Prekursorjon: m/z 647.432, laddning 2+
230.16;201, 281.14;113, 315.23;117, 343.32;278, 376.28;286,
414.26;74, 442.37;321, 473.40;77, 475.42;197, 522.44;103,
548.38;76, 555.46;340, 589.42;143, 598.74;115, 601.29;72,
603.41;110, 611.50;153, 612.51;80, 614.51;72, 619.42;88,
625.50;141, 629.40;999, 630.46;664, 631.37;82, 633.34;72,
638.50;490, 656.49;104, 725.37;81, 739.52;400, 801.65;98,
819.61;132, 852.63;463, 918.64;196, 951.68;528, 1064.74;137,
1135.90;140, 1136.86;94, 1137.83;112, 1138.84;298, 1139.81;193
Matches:
  (tmt)-LVLTYVK(tmt) - almost certain, 99%
PTMs: a TMT 6/10/11-plex tag on the N-terminus and a TMT 6/10/11-plex tag on K7 | Molecular formula: C57[13C]8H110N10[15N]2O14 | Cleavages seen: 6 of 6 | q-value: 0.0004 | Protein's organism: Mus musculus | Measured neutral mass: 1292.849 Da
Fragment assignments:
951.68,y6
852.63,y5
739.52,y4
555.46,b3
442.37,b2
376.28,y1
343.32,b1
475.42,y2
918.64,b6
819.61,b5
315.23,a1
656.49,b4
801.65,b5-18
414.26,a2

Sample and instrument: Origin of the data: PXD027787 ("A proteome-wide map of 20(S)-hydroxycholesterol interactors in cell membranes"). The sample was obtained from Mus musculus. Sample conditions: strain: NIH3T3; material: cell lysate; extract: biotinylated 20(S)-hydroxycholesterol probe pulldown; method: TMT10plex labelling, real-time search. Digestion was done with trypsin. Fragmentation was carried out by CID. Expect fragment mass errors of up to 0.5 m/z.